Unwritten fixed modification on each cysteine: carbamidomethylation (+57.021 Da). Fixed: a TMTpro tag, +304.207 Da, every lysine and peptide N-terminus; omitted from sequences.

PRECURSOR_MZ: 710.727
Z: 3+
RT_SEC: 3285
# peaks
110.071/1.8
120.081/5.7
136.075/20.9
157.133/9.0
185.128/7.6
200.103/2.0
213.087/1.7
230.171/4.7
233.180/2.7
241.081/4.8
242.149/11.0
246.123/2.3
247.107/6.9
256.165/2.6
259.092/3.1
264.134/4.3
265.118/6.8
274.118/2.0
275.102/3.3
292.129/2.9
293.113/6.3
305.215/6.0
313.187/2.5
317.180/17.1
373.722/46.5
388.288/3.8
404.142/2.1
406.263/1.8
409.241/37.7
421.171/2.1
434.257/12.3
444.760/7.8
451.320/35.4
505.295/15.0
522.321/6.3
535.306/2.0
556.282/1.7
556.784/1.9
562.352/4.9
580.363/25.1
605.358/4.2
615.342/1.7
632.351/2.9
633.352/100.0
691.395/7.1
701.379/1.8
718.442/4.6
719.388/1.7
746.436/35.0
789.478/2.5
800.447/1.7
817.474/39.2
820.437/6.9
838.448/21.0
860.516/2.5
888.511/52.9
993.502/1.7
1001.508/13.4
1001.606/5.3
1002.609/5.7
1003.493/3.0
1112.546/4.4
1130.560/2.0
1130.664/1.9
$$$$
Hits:
1. EAQLAALQYEEEK (prob. 99%)
Mods: only the fixed ones | Molecular formula: C82[13C]14H154N18[15N]4O31 | Monoisotopic mass: 2129.1501 Da | Explained intensity: 73% | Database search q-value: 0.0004 | Protein: DISP complex protein LRCH3 (LRCH3, Q96II8) | Position in protein: 482-494 | Organism: Homo sapiens
Matched peaks: {"451.320": "y1 +K", "580.363": "y2 +E", "838.448": "y4 +EE", "1001.508": "y5 +Y", "434.257": "b1 +E", "505.295": "b2 +A", "633.352": "b3 +Q", "746.436": "b4 +L", "817.474": "b5 +A", "888.511": "b6 +A", "562.352": "y2-18", "691.395": "y3-18", "820.437": "y4-18", "1112.546": "y6-17", "556.282": "y6-18^2", "615.342": "b3-18", "800.447": "b5-17", "406.263": "a1", "605.358": "a3", "718.442": "a4", "789.478": "a5", "860.516": "a6", "157.133": "int LA-28", "185.128": "int LA", "200.103": "int AQ", "241.081": "int EE-18", "242.149": "int QL", "256.165": "int LAA", "259.092": "int EE", "264.134": "int QY-28", "265.118": "int YE-28", "275.102": "int YE-18", "292.129": "int QY", "293.113": "int YE", "313.187": "int AQL", "421.171": "int QYE", "136.075": "imm Y", "305.215": "cleaved tag", "556.784": "y6-18^2+i"}

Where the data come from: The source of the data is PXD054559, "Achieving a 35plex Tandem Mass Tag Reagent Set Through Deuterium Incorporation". The specimen is from Homo sapiens. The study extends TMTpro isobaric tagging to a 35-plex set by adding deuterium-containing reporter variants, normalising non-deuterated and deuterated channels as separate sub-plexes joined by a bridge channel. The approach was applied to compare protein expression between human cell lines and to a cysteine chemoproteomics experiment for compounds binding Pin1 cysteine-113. Conditions of this sample: material: cells. Enzymatic digestion was performed using trypsin. Tandem mass spectra were obtained by HCD.